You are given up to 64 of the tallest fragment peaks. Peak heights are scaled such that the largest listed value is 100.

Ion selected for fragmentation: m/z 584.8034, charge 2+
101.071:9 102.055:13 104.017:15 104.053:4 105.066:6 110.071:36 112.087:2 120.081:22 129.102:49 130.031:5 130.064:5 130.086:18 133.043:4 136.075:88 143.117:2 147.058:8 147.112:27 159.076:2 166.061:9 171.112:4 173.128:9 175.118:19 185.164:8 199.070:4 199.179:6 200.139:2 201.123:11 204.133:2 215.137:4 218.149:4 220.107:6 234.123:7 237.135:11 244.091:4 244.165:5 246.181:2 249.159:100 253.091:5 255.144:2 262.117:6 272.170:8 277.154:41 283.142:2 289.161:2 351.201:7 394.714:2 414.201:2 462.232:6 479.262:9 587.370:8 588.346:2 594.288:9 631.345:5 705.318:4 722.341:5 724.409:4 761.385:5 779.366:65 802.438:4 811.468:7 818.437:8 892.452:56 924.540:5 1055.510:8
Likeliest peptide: LYIGQDQGFK - 0.99
Modifications: none | Calculated mass: 1167.5924 Da | Mass error: -0.2 ppm | Intensity explained: 65% | Bonds covered: 8 of 9 | Protein: Leucine-rich repeat and IQ domain-containing protein 4 (LRRIQ4, A6NIV6) | Measured neutral mass: 1167.592 Da
Assignments: 147.112 y1 | 351.201 y3 | 479.262 y4 | 594.288 y5 | 722.341 y6 | 779.366 y7 | 892.452 y8 | 1055.510 y9 | 277.154 b2 | 129.102 y1-H2O | 130.086 y1-NH3 | 462.232 y4-NH3 | 705.318 y6-NH3 | 249.159 a2 | 143.117 internal IG-CO | 171.112 internal IG | 244.091 internal QD | 101.071 imm. Q | 120.081 imm. F | 136.075 imm. Y

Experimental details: Sample species: Homo sapiens. Digestion of the proteins employed trypsin. Fragmentation = HCD.